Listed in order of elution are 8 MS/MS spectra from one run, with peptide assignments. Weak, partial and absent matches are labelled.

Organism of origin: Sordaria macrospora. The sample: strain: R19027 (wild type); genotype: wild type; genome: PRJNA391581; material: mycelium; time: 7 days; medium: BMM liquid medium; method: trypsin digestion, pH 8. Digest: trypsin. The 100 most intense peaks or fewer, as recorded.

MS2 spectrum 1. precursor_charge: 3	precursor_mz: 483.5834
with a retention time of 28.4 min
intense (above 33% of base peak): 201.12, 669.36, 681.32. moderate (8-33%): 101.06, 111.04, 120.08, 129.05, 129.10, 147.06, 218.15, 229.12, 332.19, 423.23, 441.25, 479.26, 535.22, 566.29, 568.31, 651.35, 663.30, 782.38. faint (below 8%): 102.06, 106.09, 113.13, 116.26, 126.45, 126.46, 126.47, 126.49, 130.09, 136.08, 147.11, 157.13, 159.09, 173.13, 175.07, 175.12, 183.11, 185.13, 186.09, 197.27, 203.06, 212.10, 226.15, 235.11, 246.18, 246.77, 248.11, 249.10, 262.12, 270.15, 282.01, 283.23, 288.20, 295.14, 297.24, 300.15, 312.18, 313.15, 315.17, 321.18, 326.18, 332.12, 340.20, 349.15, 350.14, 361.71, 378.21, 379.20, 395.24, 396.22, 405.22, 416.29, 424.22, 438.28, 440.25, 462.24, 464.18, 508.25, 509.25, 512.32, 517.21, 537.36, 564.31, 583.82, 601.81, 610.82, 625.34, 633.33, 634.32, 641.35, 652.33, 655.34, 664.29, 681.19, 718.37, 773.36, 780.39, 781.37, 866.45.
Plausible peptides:
1) DIKPNTVDSFNAK (confidence 99%)
PTMs: none
Precursor mass error: -1.6 ppm
Matched intensity: 64%
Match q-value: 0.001
Specificity: one end was not made by the enzyme
What each peak is: 120.08: imm F; 129.10: y1-H2O; 130.09: y1-NH3; 147.11: y1; 175.07: DS-CO internal; 186.09: NA internal; 201.12: a2; 203.06: DS internal; 212.10: PN internal; 218.15: y2; 226.15: KP internal; 229.12: b2; 235.11: SF internal; 262.12: FN internal; 295.14: PNT-H2O internal; 313.15: PNT internal; 315.17: y3-NH3; 326.18: b6-H2O²⁺; 332.19: y3; 340.20: KPN internal; 349.15: SFN internal; 441.25: KPNT internal; 462.24: y4-NH3; 464.18: DSFN internal; 479.26: y4; 566.29: y5; 568.31: b5; 601.81: y11-H2O²⁺; 610.82: y11²⁺; 651.35: b6-H2O; 652.33: b6-NH3; 663.30: y6-H2O; 664.29: y6-NH3; 669.36: b6; 681.32: y6; 780.39: y7

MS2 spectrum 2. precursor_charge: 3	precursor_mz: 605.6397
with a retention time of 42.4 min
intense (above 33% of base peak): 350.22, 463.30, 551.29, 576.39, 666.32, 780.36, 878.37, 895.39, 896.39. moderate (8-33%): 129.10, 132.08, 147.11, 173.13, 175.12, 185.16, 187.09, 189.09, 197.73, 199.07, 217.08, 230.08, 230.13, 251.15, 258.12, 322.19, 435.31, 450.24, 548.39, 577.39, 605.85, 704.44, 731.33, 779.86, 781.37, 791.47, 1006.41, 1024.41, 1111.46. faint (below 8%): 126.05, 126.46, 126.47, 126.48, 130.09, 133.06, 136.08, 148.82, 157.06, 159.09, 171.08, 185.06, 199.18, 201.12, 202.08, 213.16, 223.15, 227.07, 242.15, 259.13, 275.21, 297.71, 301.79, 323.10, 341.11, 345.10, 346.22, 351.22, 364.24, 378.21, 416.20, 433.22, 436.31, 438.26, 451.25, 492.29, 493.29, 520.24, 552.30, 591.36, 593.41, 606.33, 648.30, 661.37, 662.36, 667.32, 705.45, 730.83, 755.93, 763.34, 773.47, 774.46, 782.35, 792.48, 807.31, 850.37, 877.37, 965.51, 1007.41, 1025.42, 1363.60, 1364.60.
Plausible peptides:
1) LVHLLQSEN[Deamidated]NDTQFR (confidence 98%)
PTMs: deamidation on N9
Precursor mass error: +0.8 ppm
Matched intensity: 76%
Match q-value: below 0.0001
What each peak is: 175.12: y1; 185.16: a2; 189.09: SE-CO internal; 199.07: SE-H2O internal; 202.08: N[Deamidated]N-CO internal; 213.16: b2; 217.08: SE internal; 223.15: HL-CO internal; 230.08: N[Deamidated]N internal; 242.15: LQ internal; 251.15: HL internal; 322.19: y2; 345.10: N[Deamidated]ND internal; 350.22: b3; 351.22: b3 M+1; 364.24: HLL internal; 433.22: y3-NH3; 435.31: a4; 436.31: a4 M+1; 450.24: y3; 451.25: y3 M+1; 463.30: b4; 492.29: HLLQ internal; 493.29: HLLQ internal M+1; 548.39: a5; 551.29: y4; 552.30: y4 M+1; 576.39: b5; 577.39: b5 M+1; 648.30: y5-H2O; 666.32: y5; 667.32: y5 M+1; 704.44: b6; 705.45: b6 M+1; 763.34: y6-NH3; 773.47: b7-H2O; 774.46: b7-NH3; 780.36: y6; 781.37: y6 M+1; 791.47: b7; 877.37: y7-H2O; 878.37: y7-NH3; 895.39: y7; 896.39: y7 M+1; 1006.41: y8-H2O; 1007.41: y8-H2O M+1; 1024.41: y8; 1025.42: y8 M+1; 1111.46: y9

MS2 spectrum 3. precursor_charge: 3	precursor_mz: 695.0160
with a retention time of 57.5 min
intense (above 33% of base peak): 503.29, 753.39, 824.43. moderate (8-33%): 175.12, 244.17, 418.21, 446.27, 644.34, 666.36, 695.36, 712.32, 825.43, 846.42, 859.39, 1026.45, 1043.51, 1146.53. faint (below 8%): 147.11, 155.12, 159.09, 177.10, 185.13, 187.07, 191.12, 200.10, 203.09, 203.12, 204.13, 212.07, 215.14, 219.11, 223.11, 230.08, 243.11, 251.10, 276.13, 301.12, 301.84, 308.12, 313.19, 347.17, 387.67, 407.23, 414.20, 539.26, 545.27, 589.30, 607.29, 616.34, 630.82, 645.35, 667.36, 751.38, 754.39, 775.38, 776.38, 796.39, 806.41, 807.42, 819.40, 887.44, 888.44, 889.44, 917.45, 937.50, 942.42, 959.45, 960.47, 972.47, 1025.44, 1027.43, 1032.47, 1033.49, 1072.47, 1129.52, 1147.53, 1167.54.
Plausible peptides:
1) YKD[Dehydrated]GVVMAADNLASYGSLAR (confidence 85%)
PTMs: dehydration on D3
Precursor mass error: +2.8 ppm
Matched intensity: 71%
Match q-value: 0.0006
What each peak is: 175.12: y1; 185.13: LA internal; 187.07: AD internal; 203.09: MA internal; 223.11: SY-CO internal; 230.08: DN internal; 251.10: SY internal; 308.12: SYG internal; 414.20: ADNL internal; 446.27: y4; 503.29: y5; 545.27: b5; 616.34: a6; 644.34: b6; 645.35: b6 M+1; 666.36: y6; 667.36: y6 M+1; 753.39: y7; 754.39: y7 M+1; 775.38: b7; 776.38: b7 M+1; 806.41: y8-H2O; 807.42: y8-H2O M+1; 819.40: b16²⁺; 824.43: y8; 825.43: y8 M+1; 846.42: b8; 887.44: y18-H2O²⁺; 917.45: b9; 937.50: y9; 960.47: y19²⁺; 1032.47: b10; 1033.49: b10 M+1; 1129.52: b11-NH3; 1146.53: b11; 1147.53: b11 M+1

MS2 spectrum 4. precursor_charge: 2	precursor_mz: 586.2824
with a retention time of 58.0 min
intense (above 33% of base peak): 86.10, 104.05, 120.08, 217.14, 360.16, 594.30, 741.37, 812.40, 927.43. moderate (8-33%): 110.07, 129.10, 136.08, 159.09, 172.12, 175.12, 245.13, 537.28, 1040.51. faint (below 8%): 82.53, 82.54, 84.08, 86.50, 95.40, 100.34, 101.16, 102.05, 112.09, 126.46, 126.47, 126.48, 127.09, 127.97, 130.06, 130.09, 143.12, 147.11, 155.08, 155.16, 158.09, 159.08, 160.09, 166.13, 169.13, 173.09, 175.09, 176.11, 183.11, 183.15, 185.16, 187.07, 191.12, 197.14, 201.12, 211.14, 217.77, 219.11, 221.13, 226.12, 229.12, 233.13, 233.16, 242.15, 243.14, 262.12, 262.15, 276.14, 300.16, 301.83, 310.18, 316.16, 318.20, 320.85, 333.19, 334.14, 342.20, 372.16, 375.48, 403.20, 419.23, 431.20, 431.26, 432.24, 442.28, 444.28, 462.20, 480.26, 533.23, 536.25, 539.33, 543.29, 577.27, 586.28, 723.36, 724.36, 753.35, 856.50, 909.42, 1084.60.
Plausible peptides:
1) MLDAFGGFASR (confidence 99%)
PTMs: none
Precursor mass error: +0.9 ppm
Matched intensity: 79%
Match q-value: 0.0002
Specificity: one end was not made by the enzyme
What each peak is: 86.10: imm L/I; 104.05: imm M; 112.09: imm R-NH3; 120.08: imm F; 158.09: y1-NH3; 159.08: AS internal; 175.12: y1; 187.07: DA internal; 191.12: AF-CO internal; 201.12: LD-CO internal; 217.14: a2; 219.11: AF internal; 229.12: LD internal; 245.13: b2; 262.12: FGG internal; 262.15: y2; 276.14: AFG internal; 300.16: LDA internal; 316.16: y3-NH3; 333.19: y3; 334.14: DAF internal; 360.16: b3; 403.20: a4; 431.20: b4; 480.26: y4; 537.28: y5; 577.27: parent-H2O²⁺; 586.28: parent²⁺; 594.30: y6; 723.36: y7-H2O; 724.36: y7-H2O M+1; 741.37: y7; 812.40: y8; 909.42: y9-H2O; 927.43: y9; 1040.51: y10

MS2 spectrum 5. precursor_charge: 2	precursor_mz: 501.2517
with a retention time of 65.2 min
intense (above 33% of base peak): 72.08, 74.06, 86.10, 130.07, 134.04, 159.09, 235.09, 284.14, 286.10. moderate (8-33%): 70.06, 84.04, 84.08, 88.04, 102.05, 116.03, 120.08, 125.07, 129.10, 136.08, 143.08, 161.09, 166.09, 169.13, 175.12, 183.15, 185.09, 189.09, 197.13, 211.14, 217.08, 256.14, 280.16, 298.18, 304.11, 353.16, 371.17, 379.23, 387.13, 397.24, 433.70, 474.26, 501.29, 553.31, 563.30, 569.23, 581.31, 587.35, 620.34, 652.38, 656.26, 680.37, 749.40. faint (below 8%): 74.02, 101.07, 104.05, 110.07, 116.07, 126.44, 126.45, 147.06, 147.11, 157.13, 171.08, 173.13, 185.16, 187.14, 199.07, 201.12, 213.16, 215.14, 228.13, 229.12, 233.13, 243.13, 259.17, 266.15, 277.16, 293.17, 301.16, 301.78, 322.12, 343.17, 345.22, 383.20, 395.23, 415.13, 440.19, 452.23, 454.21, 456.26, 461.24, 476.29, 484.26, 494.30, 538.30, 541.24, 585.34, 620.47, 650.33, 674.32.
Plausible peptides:
1) VPLSPWSTD (confidence 99%)
PTMs: none
Precursor mass error: +2.3 ppm
Matched intensity: 52%
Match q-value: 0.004
Specificity: one end was not made by the enzyme
What each peak is: 72.08: imm V; 74.06: imm T; 86.10: imm L/I; 88.04: imm D; 116.03: y1-H2O; 134.04: y1; 159.09: imm W; 169.13: a2; 197.13: b2; 217.08: y2-H2O; 235.09: y2; 280.16: PLS-H2O internal; 298.18: PLS internal; 304.11: y3-H2O; 322.12: y3; 353.16: SPW-H2O internal; 371.17: SPW internal; 379.23: b4-H2O; 395.23: PLSP internal; 397.24: b4; 476.29: b5-H2O; 484.26: LSPW internal; 494.30: b5; 581.31: PLSPW internal; 652.38: a6; 680.37: b6; 749.40: b7-H2O

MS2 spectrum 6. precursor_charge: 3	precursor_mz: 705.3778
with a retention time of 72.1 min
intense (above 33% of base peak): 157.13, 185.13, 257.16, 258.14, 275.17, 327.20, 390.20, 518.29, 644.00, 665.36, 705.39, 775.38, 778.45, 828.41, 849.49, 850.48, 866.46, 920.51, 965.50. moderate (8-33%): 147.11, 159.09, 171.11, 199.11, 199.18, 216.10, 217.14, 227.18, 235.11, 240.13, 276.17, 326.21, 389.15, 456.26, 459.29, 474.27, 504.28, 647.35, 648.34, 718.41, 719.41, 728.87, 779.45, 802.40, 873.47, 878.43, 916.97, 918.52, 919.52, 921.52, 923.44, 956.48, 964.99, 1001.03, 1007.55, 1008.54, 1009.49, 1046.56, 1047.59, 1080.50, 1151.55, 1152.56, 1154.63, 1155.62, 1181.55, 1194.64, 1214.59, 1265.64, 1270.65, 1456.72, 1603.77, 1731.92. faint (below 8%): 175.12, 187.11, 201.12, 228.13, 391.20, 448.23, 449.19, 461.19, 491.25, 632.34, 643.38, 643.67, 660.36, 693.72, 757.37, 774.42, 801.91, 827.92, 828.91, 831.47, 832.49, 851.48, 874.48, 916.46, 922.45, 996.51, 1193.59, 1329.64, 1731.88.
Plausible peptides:
1) LAPTKFWDFSAALFKDQK picked at isotope +1 (confidence 99%)
PTMs: none
Matched intensity: 49%
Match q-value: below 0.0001
What each peak is: 147.11: y1; 157.13: a2; 159.09: imm W; 185.13: b2; 257.16: y2-H2O; 258.14: y2-NH3; 275.17: y2; 276.17: y2 M+1; 327.20: PTK internal; 390.20: y3; 391.20: y3 M+1; 474.27: PTKF internal; 504.28: y9²⁺; 518.29: y4; 643.67: y16³⁺; 644.00: y16³⁺ M+1; 647.35: y5-H2O; 648.34: y5-NH3; 665.36: y5; 775.38: PTKFWD internal; 778.45: y6; 779.45: y6 M+1; 801.91: y13²⁺; 831.47: y7-H2O; 849.49: y7; 916.46: y15²⁺; 920.51: y8; 956.48: y16-NH3²⁺; 964.99: y16²⁺; 1007.55: y9; 1154.63: y10; 1193.59: b10

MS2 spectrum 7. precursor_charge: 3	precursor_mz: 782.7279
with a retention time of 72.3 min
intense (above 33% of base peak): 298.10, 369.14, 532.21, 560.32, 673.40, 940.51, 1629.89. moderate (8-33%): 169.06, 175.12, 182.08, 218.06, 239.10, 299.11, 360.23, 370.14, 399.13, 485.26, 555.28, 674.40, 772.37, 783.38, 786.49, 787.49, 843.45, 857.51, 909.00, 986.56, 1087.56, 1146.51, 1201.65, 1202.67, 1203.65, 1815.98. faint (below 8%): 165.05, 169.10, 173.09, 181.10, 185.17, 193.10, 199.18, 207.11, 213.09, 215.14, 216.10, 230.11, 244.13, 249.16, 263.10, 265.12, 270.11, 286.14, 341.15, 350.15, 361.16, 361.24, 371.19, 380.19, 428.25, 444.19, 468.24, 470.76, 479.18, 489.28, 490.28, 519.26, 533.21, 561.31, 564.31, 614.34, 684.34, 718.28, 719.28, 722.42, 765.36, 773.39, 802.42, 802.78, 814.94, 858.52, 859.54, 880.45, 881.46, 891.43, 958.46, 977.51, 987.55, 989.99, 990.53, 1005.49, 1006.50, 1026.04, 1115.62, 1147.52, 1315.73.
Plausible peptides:
1) AN[Ammonia-loss]EAYWADKISQEALLAEGKR (confidence 75%)
What each peak is: 169.06: b2; 175.12: y1; 244.13: DK internal; 270.11: a3; 298.10: b3; 299.11: b3 M+1; 341.15: a4; 350.15: YW internal; 360.23: y3; 361.24: y3 M+1; 369.14: b4; 370.14: b4 M+1; 371.19: LAEG internal; 428.25: ADKI internal; 489.28: y4; 490.28: y4 M+1; 532.21: b5; 533.21: b5 M+1; 560.32: y5; 673.40: y6; 674.40: y6 M+1; 718.28: b6; 719.28: b6 M+1; 786.49: y7; 814.94: y15²⁺; 857.51: y8; 858.52: y8 M+1; 986.56: y9; 987.55: y9 M+1; 1201.65: y11

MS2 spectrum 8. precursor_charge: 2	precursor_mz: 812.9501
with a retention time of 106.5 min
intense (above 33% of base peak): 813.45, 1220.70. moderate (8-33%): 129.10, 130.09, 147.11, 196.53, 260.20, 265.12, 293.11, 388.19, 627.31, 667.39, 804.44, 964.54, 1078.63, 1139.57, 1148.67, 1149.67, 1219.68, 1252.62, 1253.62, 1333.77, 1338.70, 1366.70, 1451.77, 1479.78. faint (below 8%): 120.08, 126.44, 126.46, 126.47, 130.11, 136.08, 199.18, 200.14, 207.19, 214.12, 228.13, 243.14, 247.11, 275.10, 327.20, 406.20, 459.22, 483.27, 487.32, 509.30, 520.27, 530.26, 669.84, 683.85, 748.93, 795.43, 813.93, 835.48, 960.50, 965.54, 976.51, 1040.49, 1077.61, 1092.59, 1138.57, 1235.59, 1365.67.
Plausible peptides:
1) EYLAALENIVNILK with a sodium ion in place of a proton (+21.982 Da); the site is not settled (confidence 90%)
What each peak is: 129.10: y1-H2O; 130.09: y1-NH3; 130.11: y1-H2O M+1; 136.08: imm Y; 147.11: y1; 200.14: NI-CO internal; 214.12: VN internal; 228.13: NI internal; 260.20: y2; 265.12: a2; 275.10: b2-H2O; 293.11: b2; 327.20: NIV internal; 388.19: b3-H2O; 406.20: b3; 459.22: b4-H2O; 487.32: y4; 530.26: b5-H2O; 804.44: parent-NH3²⁺; 964.54: y8; 965.54: y8 M+1; 1138.57: b10; 1148.67: y10; 1149.67: y10 M+1; 1235.59: b11-NH3; 1252.62: b11; 1253.62: b11 M+1